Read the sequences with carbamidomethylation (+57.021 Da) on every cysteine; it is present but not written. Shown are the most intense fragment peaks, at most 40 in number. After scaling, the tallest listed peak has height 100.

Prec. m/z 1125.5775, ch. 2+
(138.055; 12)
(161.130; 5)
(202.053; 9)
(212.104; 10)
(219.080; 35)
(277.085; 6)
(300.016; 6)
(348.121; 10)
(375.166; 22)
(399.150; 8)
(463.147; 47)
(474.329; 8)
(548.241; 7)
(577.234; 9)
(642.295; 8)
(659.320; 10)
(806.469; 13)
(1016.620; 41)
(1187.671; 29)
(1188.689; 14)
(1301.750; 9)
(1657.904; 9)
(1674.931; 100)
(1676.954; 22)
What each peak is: 212.104 -> PN internal, 219.080 -> b2, 277.085 -> M[+15.9949]E internal, 348.121 -> b3, 375.166 -> PNY internal, 399.150 -> b4-64, 463.147 -> b4, 474.329 -> y4, 806.469 -> y7, 1016.620 -> y9, 1187.671 -> y11, 1657.904 -> y15-17, 1674.931 -> y15
Candidate sequences: {"AM[+15.9949]EDIPNYLGNPINAFTLIK": "very likely"}
Chemical formula: C102H160N24O31S
Explained intensity: 75%
Bond coverage: 8 of 19
Measured neutral mass: 2249.140 Da

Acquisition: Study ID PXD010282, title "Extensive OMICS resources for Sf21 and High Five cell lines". Organisms in this study: Spodoptera frugiperda and Trichoplusia ni. Conditions of this sample: strain: High Five; material: cells; extract: tryptic peptides, high pH reversed-phase prefractionated; method: MaxQuant Andromeda peak list, HCD FTMS. The proteins were cleaved with trypsin. Note that fragments of known charge are reported as if singly charged.